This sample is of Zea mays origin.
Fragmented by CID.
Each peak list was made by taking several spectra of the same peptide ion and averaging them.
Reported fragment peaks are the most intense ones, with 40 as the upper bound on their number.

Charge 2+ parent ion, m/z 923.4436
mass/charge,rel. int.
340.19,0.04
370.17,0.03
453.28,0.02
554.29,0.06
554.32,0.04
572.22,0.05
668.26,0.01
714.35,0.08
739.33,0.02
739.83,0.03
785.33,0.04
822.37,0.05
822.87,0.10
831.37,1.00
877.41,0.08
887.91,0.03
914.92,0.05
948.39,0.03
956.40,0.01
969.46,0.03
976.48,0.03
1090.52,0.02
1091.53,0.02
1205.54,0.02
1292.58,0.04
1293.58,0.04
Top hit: AIPSNASDNVYC(+57.02)TLLAH
Confidence: very high, 99%
Also possible: none found
Modified residues: carbamidomethylation on C12; Chemical formula: C79H124N22O27S; Calculated monoisotopic mass: 1844.8727 Da; Intensity explained: 92%; Bond coverage: 12 of 16; Stretches of unproven order: P3-S4, N5-A6, L15-H17
Annotated peaks:
m/z 340.19: y3
m/z 370.17: int. PSNA
m/z 453.28: y4
m/z 554.29: b6
m/z 554.32: y5
m/z 572.22: int. PSNASD
m/z 714.35: y6
m/z 739.33: y13(2+)
m/z 739.83: y13(2+) 13C
m/z 822.37: y15-H2O(2+)
m/z 822.87: y15-NH3(2+)
m/z 831.37: y15(2+)
m/z 877.41: y7
m/z 887.91: y16(2+)
m/z 914.92: parent-NH3(2+)
m/z 969.46: b10
m/z 976.48: y8
m/z 1090.52: y9
m/z 1091.53: y9 13C
m/z 1205.54: y10